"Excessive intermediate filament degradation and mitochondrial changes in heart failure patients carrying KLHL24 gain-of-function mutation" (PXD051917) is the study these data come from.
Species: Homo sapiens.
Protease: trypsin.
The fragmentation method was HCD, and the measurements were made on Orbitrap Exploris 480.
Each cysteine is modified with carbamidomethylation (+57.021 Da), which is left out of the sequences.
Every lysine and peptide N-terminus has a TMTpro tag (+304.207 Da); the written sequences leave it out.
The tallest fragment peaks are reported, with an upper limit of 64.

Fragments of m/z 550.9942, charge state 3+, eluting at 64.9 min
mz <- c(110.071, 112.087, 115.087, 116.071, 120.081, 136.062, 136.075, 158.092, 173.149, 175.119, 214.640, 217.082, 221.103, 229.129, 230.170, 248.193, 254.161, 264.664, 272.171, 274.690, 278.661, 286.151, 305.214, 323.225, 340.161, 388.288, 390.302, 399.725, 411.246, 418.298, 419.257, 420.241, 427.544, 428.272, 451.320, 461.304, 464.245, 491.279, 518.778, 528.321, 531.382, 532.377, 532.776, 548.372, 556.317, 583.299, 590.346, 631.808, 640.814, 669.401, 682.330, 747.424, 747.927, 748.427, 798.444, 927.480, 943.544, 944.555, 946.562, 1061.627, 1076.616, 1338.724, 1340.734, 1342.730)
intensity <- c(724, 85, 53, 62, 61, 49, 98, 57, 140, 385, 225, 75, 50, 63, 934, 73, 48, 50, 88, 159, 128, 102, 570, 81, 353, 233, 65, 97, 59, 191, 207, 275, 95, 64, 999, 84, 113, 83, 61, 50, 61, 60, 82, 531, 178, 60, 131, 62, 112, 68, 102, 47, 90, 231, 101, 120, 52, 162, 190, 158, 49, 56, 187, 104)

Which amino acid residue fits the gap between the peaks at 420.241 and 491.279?
That is a gap of 71.038, so it matches alanine (A) (residue mass 71.037).

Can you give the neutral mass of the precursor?
The expression (m/z − 1.00728) × 3 evaluates to 1649.961 Da.

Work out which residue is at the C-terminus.
Arginine, symbol R.

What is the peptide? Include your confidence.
{"DAVPEEVKR": "95%"}

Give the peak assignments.
y(1) (175.119); y(6) (1061.627); y(8)^3 (411.246); b(1) (420.241); b(2) (491.279); b(3) (590.346); y(1)-17 (158.092); y(5)-18 (946.562); b(6)-18 (927.480); imm. R-17 (112.087); tag ion (305.214)